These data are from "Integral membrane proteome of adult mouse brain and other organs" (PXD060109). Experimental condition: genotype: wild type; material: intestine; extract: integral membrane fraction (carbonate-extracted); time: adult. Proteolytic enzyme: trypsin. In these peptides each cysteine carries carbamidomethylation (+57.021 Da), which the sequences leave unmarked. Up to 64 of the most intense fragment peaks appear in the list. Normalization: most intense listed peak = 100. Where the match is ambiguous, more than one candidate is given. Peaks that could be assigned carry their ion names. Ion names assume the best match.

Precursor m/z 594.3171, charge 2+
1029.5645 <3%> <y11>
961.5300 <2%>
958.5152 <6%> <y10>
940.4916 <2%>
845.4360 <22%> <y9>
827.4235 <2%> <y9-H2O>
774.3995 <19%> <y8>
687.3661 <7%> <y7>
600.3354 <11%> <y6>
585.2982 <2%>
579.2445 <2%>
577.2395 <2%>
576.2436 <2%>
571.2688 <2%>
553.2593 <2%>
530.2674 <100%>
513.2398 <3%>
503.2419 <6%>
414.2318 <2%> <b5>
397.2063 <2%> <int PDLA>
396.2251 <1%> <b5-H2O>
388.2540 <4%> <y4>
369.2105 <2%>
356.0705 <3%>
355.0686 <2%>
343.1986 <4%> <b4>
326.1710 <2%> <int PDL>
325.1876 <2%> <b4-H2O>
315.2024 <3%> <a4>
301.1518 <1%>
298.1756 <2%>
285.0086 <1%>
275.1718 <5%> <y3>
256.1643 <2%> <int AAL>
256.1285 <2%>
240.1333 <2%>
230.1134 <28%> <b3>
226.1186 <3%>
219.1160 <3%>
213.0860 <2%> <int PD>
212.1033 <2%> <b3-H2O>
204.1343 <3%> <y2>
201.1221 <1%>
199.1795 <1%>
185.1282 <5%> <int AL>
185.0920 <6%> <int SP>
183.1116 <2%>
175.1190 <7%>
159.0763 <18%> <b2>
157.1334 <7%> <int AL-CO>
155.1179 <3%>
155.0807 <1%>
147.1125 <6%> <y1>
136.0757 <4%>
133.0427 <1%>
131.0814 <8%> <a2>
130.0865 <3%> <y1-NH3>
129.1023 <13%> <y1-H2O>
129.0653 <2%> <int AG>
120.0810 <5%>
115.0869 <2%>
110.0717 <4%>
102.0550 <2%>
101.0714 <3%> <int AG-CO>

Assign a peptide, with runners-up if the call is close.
{"SAALASSPDLAGK": "almost certain, 99%"}

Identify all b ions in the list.
b2, b3, b4 and b5.